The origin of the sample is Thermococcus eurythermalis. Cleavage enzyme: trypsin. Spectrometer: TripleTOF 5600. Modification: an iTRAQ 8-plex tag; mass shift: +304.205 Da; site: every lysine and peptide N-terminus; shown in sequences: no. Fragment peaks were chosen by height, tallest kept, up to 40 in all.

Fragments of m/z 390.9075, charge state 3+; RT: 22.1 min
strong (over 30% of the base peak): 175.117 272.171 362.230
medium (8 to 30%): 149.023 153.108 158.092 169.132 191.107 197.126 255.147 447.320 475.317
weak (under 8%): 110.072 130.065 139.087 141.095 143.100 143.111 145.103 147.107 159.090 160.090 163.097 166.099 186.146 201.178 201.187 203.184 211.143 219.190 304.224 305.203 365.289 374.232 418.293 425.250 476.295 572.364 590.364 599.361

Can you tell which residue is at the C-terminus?
R = arginine.

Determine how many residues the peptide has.
A total of 8 residues.

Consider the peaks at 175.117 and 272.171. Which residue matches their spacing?
For a gap of 97.054, the match is proline (P), with residue mass 97.053.

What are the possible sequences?
1) GIPVIDPR (95%)

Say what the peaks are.
y2	272.171
b1	362.230
y1	175.117
int. PV-CO	169.132
a2	447.320
y2-NH3	255.147
b2	475.317
int. PV	197.126
y1-NH3	158.092
b3	572.364
y5	599.361
int. IP	211.143

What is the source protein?
Hydrogenase (TEU_09775, A0A097QVX2), residues 20 to 27.

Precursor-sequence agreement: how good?
We calculate m/z 390.9098, so the error is -5.8 ppm.